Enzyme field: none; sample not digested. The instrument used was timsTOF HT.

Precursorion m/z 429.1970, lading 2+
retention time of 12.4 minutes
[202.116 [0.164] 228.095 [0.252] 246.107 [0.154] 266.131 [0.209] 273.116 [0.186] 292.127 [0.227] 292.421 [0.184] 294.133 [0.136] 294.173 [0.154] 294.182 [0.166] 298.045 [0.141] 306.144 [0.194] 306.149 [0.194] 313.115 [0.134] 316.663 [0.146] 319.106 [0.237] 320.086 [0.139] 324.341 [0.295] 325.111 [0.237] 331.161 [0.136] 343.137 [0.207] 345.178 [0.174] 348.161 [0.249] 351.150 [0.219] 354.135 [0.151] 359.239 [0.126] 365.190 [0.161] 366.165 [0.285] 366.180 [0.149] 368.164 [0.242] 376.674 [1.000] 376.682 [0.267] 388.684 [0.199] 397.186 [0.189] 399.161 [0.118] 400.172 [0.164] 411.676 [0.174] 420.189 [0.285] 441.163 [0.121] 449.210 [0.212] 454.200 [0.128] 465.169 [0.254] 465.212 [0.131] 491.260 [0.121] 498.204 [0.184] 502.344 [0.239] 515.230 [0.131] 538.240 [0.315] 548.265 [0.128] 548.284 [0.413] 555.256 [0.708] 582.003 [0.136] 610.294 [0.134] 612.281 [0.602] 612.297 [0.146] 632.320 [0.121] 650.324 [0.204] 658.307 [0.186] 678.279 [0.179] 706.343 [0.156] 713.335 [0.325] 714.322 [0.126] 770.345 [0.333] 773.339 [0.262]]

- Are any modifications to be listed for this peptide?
  Affirmative: oxidation on M6.

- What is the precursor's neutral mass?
  It comes to 856.379 Da, via (m/z − 1.00728) × 2.

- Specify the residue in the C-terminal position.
  Phenylalanine, i.e. F.

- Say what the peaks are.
  m/z 294.182: y2 +KF
m/z 555.256: y4 +NM[Oxidation]
m/z 612.281: y5 +G
m/z 713.335: y6 +T
m/z 770.345: y7 +G
m/z 246.107: b3 +SGT
m/z 491.260: y4-CH4SO
m/z 538.240: y4-NH3
m/z 548.284: y5-CH4SO
m/z 348.161: y6-H2O++
m/z 376.674: y7-H2O++
m/z 228.095: b3-H2O
m/z 399.161: b5-H2O
m/z 420.189: precursor-H2O++
m/z 273.116: TGN internal
m/z 319.106: GNM[Oxidation] internal

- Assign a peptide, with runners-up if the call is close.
  1. SGTGNM[Oxidation]KF, near certain